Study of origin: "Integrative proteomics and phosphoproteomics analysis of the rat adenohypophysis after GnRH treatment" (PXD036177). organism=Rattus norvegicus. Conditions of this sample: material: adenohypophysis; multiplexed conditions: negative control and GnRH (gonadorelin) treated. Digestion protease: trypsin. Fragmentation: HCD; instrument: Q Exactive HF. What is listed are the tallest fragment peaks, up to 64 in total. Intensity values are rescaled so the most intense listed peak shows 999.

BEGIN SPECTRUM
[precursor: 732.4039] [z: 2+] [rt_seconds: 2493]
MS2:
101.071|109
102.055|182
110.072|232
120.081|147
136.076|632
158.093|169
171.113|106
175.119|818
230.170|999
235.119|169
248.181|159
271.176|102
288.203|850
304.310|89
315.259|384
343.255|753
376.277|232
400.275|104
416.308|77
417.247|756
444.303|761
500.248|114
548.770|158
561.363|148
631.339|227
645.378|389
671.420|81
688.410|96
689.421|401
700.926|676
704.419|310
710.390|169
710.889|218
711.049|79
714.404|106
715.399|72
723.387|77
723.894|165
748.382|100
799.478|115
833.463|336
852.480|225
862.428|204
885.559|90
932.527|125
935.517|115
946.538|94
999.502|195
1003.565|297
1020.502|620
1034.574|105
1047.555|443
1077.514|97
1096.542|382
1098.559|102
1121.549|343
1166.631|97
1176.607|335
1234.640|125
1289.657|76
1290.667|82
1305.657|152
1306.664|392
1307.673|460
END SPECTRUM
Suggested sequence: (tmt)-LTPYEVDELR, probability 99%
PTMs: a TMT 6/10/11-plex tag on the N-terminus
Elemental formula: C63[13C]4H107N14[15N]O21
Theoretical neutral mass: 1462.7870 Da
Precursor error: +4.2 ppm
Explained intensity: 55%
Organism: Rattus norvegicus
Precursor neutral mass: 1462.793 Da
Order not fixed by the main ion series: P3-Y4
Fragment assignments: 102.055 is Imm-E | 136.076 is Imm-Y | 158.093 is y1-NH3 | 175.119 is y1 | 230.170 is tag ion | 271.176 is y2-NH3 | 288.203 is y2 | 315.259 is a1 | 343.255 is b1 | 416.308 is a2 | 417.247 is y3 | 444.303 is b2 | 631.339 is y5 | 704.419 is b4 | 723.894 is parent-NH3++ | 833.463 is b5 | 932.527 is b6 | 1020.502 is y8 | 1047.555 is b7 | 1121.549 is y9 | 1176.607 is b8
Probable co-eluting peptide: (tmt)-IFAQYM(ox)VPHNLETTER (3+), giving 561.363 is b3 | 689.421 is b4 | 748.382 is y6 | 852.480 is b5 | 862.428 is y7 | 1096.542 is y9